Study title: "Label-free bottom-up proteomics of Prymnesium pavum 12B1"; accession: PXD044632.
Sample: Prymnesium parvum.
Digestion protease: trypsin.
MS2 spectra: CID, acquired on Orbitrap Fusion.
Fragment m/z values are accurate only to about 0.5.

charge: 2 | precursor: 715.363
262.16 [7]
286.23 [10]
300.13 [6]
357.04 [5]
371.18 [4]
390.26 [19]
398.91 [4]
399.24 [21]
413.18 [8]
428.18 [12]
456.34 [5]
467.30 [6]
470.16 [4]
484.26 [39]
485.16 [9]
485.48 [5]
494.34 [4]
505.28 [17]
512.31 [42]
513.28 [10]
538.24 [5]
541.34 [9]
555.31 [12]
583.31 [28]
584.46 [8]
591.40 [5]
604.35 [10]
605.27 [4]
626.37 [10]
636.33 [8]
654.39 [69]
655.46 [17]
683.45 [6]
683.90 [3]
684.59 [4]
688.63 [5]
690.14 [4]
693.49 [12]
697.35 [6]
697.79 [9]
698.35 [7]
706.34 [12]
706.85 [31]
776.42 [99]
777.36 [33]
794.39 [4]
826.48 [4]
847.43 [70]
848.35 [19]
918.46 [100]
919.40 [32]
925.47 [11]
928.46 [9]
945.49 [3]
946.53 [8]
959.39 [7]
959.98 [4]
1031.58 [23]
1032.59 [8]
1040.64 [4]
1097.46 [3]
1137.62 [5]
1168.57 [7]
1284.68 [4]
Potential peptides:
* VGELIAAGDVDGASR: 99%
Mods: none
Share of listed intensity explained: 79%
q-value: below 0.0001
Source protein: Response regulatory domain-containing protein (AB1Y20_001880, A0AB34J7U9)
Position in protein: 581-595
Protein's organism: Prymnesium parvum
Residues whose order the peaks leave open: V1-E3, G8-D9, S14-R15
Peak assignments:
262.16	y2+
390.26	y4+
505.28	y5+
604.35	y6+
776.42	y8+
847.43	y9+
918.46	y10+
1031.58	y11+
286.23	b3+
399.24	b4+
512.31	b5+
583.31	b6+
654.39	b7+
826.48	b9+
925.47	b10+
1040.64	b11+
1097.46	b12+
1168.57	b13+
494.34	b5-H2O+
636.33	b7-H2O+
693.49	b8-H2O+
371.18	a4+
484.26	a5+
555.31	a6+
683.45	a8+
706.34	parent-H2O++
513.28	b5+ 13C
584.46	b6+ 13C
605.27	y6+ 13C
655.46	b7+ 13C
777.36	y8+ 13C
848.35	y9+ 13C
919.40	y10+ 13C
1032.59	y11+ 13C